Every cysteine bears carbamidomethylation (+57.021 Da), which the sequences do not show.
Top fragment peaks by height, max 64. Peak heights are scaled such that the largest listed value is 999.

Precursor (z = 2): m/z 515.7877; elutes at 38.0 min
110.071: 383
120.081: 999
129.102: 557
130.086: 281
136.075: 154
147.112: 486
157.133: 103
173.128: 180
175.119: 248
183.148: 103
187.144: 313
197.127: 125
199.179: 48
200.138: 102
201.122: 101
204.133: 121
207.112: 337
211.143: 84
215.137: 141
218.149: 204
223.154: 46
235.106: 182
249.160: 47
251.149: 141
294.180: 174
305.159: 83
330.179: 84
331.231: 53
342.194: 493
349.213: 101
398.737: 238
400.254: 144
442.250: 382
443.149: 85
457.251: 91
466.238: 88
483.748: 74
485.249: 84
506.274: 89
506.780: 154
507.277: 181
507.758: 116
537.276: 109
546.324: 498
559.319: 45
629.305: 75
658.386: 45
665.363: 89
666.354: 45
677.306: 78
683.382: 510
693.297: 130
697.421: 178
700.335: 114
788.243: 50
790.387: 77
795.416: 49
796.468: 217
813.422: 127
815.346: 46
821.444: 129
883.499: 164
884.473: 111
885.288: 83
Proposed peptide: FSLHSQLAK
Certainty: near certain, 99%
Mods: none
Chemical formula: C47H75N13O13
Precursor error: +0.1 ppm
Share of listed intensity explained: 67%
Bond coverage: 7 of 8
Protein: Zinc finger protein 692 (ZNF692, Q9BU19)
Protein's organism: Homo sapiens
Measured neutral mass: 1029.561 Da
Order not shown by the fragments: S5-Q6
Peaks accounted for: 147.112 is y1, 218.149 is y2, 331.231 is y3, 546.324 is y5, 683.382 is y6, 342.194 is y6(2+), 796.468 is y7, 398.737 is y7(2+), 883.499 is y8, 442.250 is y8(2+), 235.106 is b2, 485.249 is b4, 700.335 is b6, 813.422 is b7, 129.102 is y1-18, 130.086 is y1-17, 200.138 is y2-18, 201.122 is y2-17, 665.363 is y6-18, 666.354 is y6-17, 330.179 is b3-18, 795.416 is b7-18, 207.112 is a2, 457.251 is a4, 506.780 is precursor-18(2+), 507.277 is precursor-17(2+), 223.154 is internal LH-28, 251.149 is internal LH, 466.238 is internal LHSQ, 110.071 is imm. H, 120.081 is imm. F

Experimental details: This one is from Homo sapiens. MS2 fragmentation method: HCD.